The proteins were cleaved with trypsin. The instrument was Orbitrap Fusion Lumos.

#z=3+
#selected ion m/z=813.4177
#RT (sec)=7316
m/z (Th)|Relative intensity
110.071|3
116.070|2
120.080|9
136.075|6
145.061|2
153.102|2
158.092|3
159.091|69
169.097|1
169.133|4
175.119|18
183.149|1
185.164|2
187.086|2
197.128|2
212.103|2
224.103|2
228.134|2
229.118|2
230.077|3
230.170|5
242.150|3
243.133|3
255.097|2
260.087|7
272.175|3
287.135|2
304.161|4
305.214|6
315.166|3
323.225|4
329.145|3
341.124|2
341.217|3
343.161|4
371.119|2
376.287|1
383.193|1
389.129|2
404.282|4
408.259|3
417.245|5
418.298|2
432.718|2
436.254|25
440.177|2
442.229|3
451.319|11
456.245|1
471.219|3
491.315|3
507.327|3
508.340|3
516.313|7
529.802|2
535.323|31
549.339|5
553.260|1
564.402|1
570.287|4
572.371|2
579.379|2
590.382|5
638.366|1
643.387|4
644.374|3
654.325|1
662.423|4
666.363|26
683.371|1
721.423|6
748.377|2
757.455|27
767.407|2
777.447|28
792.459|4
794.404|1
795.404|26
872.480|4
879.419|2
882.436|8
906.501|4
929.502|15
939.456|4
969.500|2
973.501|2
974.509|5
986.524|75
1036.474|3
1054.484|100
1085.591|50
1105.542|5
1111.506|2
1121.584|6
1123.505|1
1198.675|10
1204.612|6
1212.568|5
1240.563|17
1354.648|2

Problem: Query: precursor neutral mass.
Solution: Taking the proton mass 1.00728 off the m/z and then multiplying by 3 gives 2437.231 Da.

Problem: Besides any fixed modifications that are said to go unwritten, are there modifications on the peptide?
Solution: Yes, modified as follows: a TMTpro tag on the N-terminus.

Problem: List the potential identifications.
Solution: (+304.21)-MVMESGDWLVGGDLQVLER
Probability: 99%

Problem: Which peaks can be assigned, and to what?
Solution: 145.061 -> internal SG | 158.092 -> y1-NH3 | 159.091 -> immonium W | 175.119 -> y1 | 228.134 -> internal QV | 229.118 -> internal DL | 230.077 -> internal GGD | 242.150 -> internal LQ | 243.133 -> internal LE | 260.087 -> internal SGD | 287.135 -> y2-NH3 | 304.161 -> y2 | 305.214 -> intact tag | 329.145 -> internal VGGD | 341.217 -> internal LQV | 343.161 -> internal GGDL | 389.129 -> internal ESGD | 408.259 -> a1 | 417.245 -> y3 | 436.254 -> b1 | 456.245 -> y8-H2O++ | 507.327 -> a2 | 516.313 -> y4 | 535.323 -> b2 | 638.366 -> a3 | 644.374 -> y5 | 666.363 -> b3 | 757.455 -> y6 | 767.407 -> a4 | 795.404 -> b4 | 872.480 -> y7 | 882.436 -> b5 | 929.502 -> y8 | 939.456 -> b6 | 969.500 -> y9-NH3 | 986.524 -> y9 | 1036.474 -> b7-H2O | 1054.484 -> b7 | 1085.591 -> y10 | 1198.675 -> y11 | 1212.568 -> a8 | 1240.563 -> b8
Looks chimeric with: (+304.21)-MLLDPMGGIVMTNDGNAILR (3+), giving 549.339 -> b2 | 643.387 -> y6 | 662.423 -> b3 | 777.447 -> b4 | 973.501 -> y9